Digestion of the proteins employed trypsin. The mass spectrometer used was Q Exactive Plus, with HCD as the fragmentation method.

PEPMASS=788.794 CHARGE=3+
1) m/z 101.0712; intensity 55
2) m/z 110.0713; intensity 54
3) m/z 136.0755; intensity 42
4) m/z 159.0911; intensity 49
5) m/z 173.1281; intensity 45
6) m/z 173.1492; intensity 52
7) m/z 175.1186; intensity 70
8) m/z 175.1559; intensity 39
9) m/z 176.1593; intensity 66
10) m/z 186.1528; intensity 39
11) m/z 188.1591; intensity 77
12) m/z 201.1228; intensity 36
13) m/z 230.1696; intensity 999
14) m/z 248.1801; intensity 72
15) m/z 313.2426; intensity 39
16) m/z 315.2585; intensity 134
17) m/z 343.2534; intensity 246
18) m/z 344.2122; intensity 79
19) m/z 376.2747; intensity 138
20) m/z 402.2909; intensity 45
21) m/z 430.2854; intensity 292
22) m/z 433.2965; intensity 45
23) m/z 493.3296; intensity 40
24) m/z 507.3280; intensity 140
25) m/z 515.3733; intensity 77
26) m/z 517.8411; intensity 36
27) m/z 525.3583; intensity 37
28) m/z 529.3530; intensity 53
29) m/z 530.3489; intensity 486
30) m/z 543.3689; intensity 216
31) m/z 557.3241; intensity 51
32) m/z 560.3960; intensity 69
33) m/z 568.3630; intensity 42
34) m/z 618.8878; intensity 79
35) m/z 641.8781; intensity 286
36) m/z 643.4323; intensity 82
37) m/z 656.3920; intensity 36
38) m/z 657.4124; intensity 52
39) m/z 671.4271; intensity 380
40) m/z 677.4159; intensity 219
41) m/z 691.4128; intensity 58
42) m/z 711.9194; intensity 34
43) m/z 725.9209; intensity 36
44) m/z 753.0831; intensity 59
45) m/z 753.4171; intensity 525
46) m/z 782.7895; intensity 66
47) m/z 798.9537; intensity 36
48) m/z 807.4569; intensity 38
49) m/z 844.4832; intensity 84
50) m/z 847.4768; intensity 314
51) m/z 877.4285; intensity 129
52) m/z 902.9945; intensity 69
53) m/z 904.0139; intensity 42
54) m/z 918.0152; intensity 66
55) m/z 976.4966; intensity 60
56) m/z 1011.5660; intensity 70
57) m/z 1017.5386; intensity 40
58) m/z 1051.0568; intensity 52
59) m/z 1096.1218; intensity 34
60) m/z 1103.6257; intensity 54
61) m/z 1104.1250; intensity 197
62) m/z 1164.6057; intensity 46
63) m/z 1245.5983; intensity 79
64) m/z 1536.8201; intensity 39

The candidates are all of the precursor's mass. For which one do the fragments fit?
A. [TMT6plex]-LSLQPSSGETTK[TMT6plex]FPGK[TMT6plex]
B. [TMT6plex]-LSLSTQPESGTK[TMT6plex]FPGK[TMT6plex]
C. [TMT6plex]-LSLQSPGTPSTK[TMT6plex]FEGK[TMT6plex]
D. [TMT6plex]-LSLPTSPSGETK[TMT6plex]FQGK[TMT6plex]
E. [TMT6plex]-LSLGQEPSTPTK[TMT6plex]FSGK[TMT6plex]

A, i.e. [TMT6plex]-LSLQPSSGETTK[TMT6plex]FPGK[TMT6plex]. b and y ions that find a matching peak: 17 for A, 12 for B, 8 for C, 6 for D and 6 for E.

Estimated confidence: 99%
Ion assignments:
376.2747 y1
433.2965 y2
530.3489 y3
677.4159 y4
517.8411 y5(2+)
568.3630 y6(2+)
618.8878 y7(2+)
711.9194 y9(2+)
798.9537 y11(2+)
847.4768 y12(2+)
1011.5660 y15(2+)
343.2534 b1
430.2854 b2
543.3689 b3
671.4271 b4
844.4832 b12(2+)
918.0152 b13(2+)
902.9945 y13-NH3(2+)
525.3583 b3-H2O
315.2585 a1
402.2909 a2
515.3733 a3
643.4323 a4
782.7895 precursor-H2O(3+)
173.1281 int SL-CO
201.1228 int SL
101.0712 immonium Q
230.1696 cleaved tag